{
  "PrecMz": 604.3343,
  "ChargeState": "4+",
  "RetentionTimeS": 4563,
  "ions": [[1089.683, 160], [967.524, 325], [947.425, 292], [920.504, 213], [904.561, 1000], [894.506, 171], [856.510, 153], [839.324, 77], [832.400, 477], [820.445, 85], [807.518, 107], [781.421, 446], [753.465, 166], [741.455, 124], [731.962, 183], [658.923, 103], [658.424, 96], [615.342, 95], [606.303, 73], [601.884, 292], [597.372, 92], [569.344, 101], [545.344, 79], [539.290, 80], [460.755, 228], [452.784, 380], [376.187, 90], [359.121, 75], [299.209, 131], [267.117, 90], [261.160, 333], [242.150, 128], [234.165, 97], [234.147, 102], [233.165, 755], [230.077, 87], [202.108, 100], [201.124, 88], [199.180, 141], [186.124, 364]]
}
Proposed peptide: VSMYNDEIFIIGKPPILLHSK
Confidence in the match: probable
Calculated mass: 2413.3079 Da
Error: +0.1 ppm
Explained intensity: 34%
Bond coverage: 8 of 20
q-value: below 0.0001
From protein: Photosystem II stability/assembly factor HCF136 (HCF, D7FML1)
Protein positions: 162-182
Residues whose order the peaks leave open: V1-E7, G12-K13, P14-I16, L17-H19, S20-K21
What each peak is: 904.561 is y8, 452.784 is y8(2+), 601.884 is y11(2+), 731.962 is y13(2+), 1089.683 is y10, 299.209 is IGK internal, 658.923 is y12(2+) 13C, 234.147 is y2, 658.424 is y12(2+), 597.372 is y5, 545.344 is y10(2+), 839.324 is b7, 359.121 is NDE internal
Another precursor seems to contribute: FLDPEWWSK, charge 2, m/z 604.29; its peaks: 261.160 is b2, 376.187 is b3, 606.303 is y4, 832.400 is y6, 947.425 is y7

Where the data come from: The analysed material came from Ectocarpus siliculosus. Experimental condition: strain: Ec32; material: histones from isolated nuclei; extract: acid-extracted histones, SDS-PAGE gel band, protease digest. Digestion: trypsin. Fragmentation by HCD; spectra measured on Q Exactive HF-X.